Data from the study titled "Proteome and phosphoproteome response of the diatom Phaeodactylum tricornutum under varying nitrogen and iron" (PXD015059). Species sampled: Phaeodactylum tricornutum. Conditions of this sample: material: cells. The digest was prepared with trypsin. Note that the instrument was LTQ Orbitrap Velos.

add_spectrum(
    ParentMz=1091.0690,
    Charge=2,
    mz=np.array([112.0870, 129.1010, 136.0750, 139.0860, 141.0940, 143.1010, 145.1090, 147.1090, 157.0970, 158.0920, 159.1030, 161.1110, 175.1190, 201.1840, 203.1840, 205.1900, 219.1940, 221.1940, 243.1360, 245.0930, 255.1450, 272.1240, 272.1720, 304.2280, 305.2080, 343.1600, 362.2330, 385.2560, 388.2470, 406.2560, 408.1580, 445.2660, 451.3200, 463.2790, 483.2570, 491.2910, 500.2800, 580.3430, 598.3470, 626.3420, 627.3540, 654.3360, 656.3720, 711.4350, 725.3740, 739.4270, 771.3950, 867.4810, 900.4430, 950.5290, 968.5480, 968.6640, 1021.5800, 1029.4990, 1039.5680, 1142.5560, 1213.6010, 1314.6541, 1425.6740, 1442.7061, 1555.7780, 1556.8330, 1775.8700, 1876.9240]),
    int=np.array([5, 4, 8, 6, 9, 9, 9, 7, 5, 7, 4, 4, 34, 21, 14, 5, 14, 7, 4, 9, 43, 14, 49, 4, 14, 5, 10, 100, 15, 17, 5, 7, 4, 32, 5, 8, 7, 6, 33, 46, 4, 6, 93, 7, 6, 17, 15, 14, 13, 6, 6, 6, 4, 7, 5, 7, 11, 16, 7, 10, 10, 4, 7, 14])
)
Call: (itraq8)-TGYIQTALEEDGVDIPR 99%
Monoisotopic mass: 2180.1268 Da | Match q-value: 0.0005 | Source protein: Oxidoreductase FAD/NAD(P)-binding domain-containing protein (PTTT1_LOCUS20174, A0A8J9SUX6) | Species: Phaeodactylum tricornutum
Ion assignments:
112.0870  immonium R-NH3
129.1010  internal GV-CO
136.0750  immonium Y
157.0970  internal GV
158.0920  y(1)-NH3
175.1190  y(1)
255.1450  y(2)-NH3
272.1240  internal DGV
272.1720  y(2)
385.2560  y(3)
406.2560  b(1)
445.2660  b(2)-H2O
463.2790  b(2)
483.2570  y(4)-NH3
500.2800  y(4)
598.3470  a(3)
626.3420  b(3)
656.3720  y(6)
711.4350  a(4)
739.4270  b(4)
771.3950  y(7)
867.4810  b(5)
900.4430  y(8)
950.5290  b(6)-H2O
968.5480  b(6)
1021.5800  b(7)-H2O
1029.4990  y(9)
1039.5680  b(7)
1142.5560  y(10)
1213.6010  y(11)
1314.6541  y(12)
1425.6740  y(13)-NH3
1442.7061  y(13)
1555.7780  y(14)
1775.8700  y(16)